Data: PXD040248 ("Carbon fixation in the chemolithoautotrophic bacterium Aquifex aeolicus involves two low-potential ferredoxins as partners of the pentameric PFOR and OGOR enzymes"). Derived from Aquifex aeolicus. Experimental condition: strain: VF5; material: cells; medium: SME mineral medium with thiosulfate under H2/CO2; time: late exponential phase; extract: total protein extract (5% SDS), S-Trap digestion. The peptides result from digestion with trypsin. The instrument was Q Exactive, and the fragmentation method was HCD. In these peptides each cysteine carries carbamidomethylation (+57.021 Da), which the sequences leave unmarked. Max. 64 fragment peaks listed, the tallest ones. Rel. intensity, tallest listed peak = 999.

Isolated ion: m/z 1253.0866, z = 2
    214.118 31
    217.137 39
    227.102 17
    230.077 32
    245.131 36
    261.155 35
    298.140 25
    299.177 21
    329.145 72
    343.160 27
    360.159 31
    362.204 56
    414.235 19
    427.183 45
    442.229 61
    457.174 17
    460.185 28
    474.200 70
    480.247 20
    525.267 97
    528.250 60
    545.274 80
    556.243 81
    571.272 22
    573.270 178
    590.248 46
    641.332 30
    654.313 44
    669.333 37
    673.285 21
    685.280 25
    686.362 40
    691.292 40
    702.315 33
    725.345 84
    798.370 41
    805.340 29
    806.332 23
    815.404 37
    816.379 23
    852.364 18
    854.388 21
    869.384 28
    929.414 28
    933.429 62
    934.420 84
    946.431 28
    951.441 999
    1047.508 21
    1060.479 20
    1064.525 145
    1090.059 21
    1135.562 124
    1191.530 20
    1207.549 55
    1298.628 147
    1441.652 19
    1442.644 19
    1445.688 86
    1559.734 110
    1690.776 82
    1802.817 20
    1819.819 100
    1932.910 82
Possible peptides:
1) MLDNVIEMNFYAIPEAEYTNK, probability 99%
Theoretical neutral mass: 2504.1603 Da
Precursor mass error: -0.7 ppm
Intensity explained: 88%
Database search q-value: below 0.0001
From protein: Ribonucleoside-diphosphate reductase subunit alpha (nrdA, O66503)
Position in protein: 547-567
Precursor neutral mass: 2504.159 Da
Stretches of unproven order: M1-L2, N20-K21
Fragment matches: 261.155 y2 +NK, 362.204 y3 +T, 525.267 y4 +Y, 654.313 y5 +E, 725.345 y6 +A, 854.388 y7 +E, 951.441 y8 +P, 1064.525 y9 +I, 1135.562 y10 +A, 1298.628 y11 +Y, 1445.688 y12 +F, 1559.734 y13 +N, 1690.776 y14 +M, 1819.819 y15 +E, 1932.910 y16 +I, 245.131 b2 +ML, 360.159 b3 +D, 474.200 b4 +N, 573.270 b5 +V, 815.404 b7 +IE, 946.431 b8 +M, 1060.479 b9 +N, 1207.549 b10 +F, 1441.652 b12 +YA, 933.429 y8-18, 934.420 y8-17, 1047.508 y9-17, 457.174 b4-17, 556.243 b5-17, 669.333 b6-17, 798.370 b7-17, 929.414 b8-17, 217.137 a2, 545.274 a5, 214.118 internal NV, 227.102 internal PE, 230.077 internal DN, 298.140 internal PEA, 329.145 internal DNV, 343.160 internal LDN, 427.183 internal PEAE, 442.229 internal LDNV, 590.248 internal PEAEY, 691.292 internal PEAEYT, 1442.644 b12 M+1